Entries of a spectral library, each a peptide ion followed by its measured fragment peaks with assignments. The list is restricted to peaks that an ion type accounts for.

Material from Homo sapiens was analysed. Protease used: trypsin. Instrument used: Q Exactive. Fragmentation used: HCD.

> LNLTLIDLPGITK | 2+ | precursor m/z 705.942
129.1037;100 = y1-H2O
130.0870;21 = y1-NH3
147.1129;32 = y1
200.1424;19 = a2
228.1369;86 = b2
341.2225;63 = b3
515.3250;49 = y5
743.4264;37 = y7
856.5166;38 = y8
969.5933;35 = y9
1070.6309;38 = y10
P(correct): 99%

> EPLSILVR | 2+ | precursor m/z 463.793
70.0660;41 = immonium P
72.0816;24 = immonium V
84.0449;7 = immonium E-H2O
86.0975;100 = immonium L/I
102.0560;6 = a1
175.1196;14 = y1
209.0945;16 = b2-H2O
274.1901;9 = y2
387.2785;22 = y3
500.3643;15 = y4
587.3986;25 = y5
700.4825;11 = y6
P(correct): 99%

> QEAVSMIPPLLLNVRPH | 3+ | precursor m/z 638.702
183.1511;4 = int IP-CO
211.1448;7 = int IP
219.0800;5 = int SM
230.1178;7 = a2
241.0843;4 = b2-NH3
258.1100;7 = b2
308.1995;10 = int IPP
311.1400;5 = b3-H2O
312.1240;7 = b3-NH3
329.1467;9 = b3
410.2044;7 = b4-H2O
421.2877;4 = int IPPL
428.2202;4 = b4
508.3006;7 = y4
529.8327;8 = y9++
578.3614;100 = y10++
622.3492;18 = y5
628.2761;11 = b6-H2O
646.2838;5 = b6
735.4398;19 = y6
741.3645;15 = b7-H2O
759.3829;9 = b7
848.5237;18 = y7
961.5815;7 = y8
1058.6570;27 = y9
1155.7245;29 = y10
P(correct): 99%

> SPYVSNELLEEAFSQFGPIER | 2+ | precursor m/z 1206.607
175.1210;17 = y1
185.0943;20 = b2
261.1255;15 = int PY
304.1655;9 = y2
330.1477;13 = b3-H2O
348.1591;84 = b3
360.1963;14 = int PYV
419.2346;25 = a4
429.2193;9 = b4-H2O
444.2123;8 = int SNEL
447.2295;42 = b4
514.3107;21 = y4
534.2630;12 = b5
571.3273;49 = y5
690.3153;8 = int PYVSNE
718.3992;33 = y6
760.3273;19 = b7-NH3
777.3505;34 = b7
846.4528;21 = y7
862.4424;8 = a8
872.4235;9 = b8-H2O
873.4144;15 = b8-NH3
890.4393;23 = b8
916.4654;9 = y8-NH3
933.4916;55 = y8
986.4977;9 = b9-NH3
1003.5228;12 = b9
1080.5582;55 = y9
1132.5624;10 = b10
1151.6047;61 = y10
1262.6174;11 = y11-H2O
1280.6432;68 = y11
1391.6847;10 = y12-H2O
1392.6620;10 = y12-NH3
1409.6832;100 = y12
1522.7645;95 = y13
1635.8453;56 = y14
P(correct): 99%

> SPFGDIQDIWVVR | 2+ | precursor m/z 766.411
120.0824;100 = immonium F
157.0989;45 = a2
171.1506;37 = int VV-CO
175.1219;26 = y1
185.0948;38 = b2
199.1468;18 = int VV
217.1365;12 = int PF-CO
229.1210;9 = int DI
245.1333;10 = int PF
274.1915;11 = y2
320.1260;11 = int FGD
332.1638;13 = b3
504.2220;23 = b5
559.3348;16 = y4
672.4239;21 = y5
722.8817;16 = y12++
787.4551;33 = y6
915.5163;39 = y7
1028.5984;30 = y8
1143.6227;21 = y9
1200.6492;50 = y10
1347.7283;44 = y11
P(correct): 99%

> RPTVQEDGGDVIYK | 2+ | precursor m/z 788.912
129.1038;50 = y1-H2O
130.0877;20 = y1-NH3
136.0775;42 = immonium Y
147.1147;48 = y1
254.1645;7 = b2
292.1703;12 = y2-H2O
310.1798;100 = y2
423.2674;18 = y3
522.3374;16 = y4
528.2490;32 = b10++
577.7811;14 = b11++
711.3763;8 = b6
751.4086;13 = y7
779.9125;18 = precursor-H2O++
780.4000;39 = precursor-NH3++
826.4200;24 = b7
1038.4529;6 = b10-NH3
1055.4865;88 = b10
1154.5641;70 = b11
1239.6471;26 = a12
1267.6454;73 = b12
P(correct): 99%